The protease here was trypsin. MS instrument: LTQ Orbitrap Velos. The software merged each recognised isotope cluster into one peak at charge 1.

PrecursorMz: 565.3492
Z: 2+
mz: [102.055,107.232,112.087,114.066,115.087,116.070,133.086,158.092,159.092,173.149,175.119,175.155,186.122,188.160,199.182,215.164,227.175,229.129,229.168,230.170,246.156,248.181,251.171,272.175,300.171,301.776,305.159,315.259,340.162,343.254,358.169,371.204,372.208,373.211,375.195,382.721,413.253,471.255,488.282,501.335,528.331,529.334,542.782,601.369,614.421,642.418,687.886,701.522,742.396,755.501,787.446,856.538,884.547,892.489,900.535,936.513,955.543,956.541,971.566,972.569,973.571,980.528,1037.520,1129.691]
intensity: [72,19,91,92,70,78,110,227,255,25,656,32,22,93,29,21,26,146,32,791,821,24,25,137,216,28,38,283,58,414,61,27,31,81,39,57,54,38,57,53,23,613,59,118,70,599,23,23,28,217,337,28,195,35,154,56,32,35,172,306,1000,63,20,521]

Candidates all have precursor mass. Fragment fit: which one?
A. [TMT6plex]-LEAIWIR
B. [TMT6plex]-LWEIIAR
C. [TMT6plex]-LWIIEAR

(C)
The counts of b and y ions that match are 3 for A, 7 for B and 11 for C.

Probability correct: 99%
Annotated peaks:
102.055 imm E
112.087 imm R-NH3
158.092 y1-NH3+
159.092 imm W
175.119 y1+
199.182 internal II-CO
227.175 internal II
229.129 y2-NH3+
230.170 tag ion
246.156 y2+
272.175 internal WI-CO
300.171 internal WI
315.259 a1+
343.254 b1+
358.169 y3-NH3+
375.195 y3+
413.253 internal WII
471.255 y4-NH3+
488.282 y4+
501.335 a2+
529.334 b2+
601.369 y5+
614.421 a3+
642.418 b3+
755.501 b4+
787.446 y6+
884.547 b5+
1129.691 parent+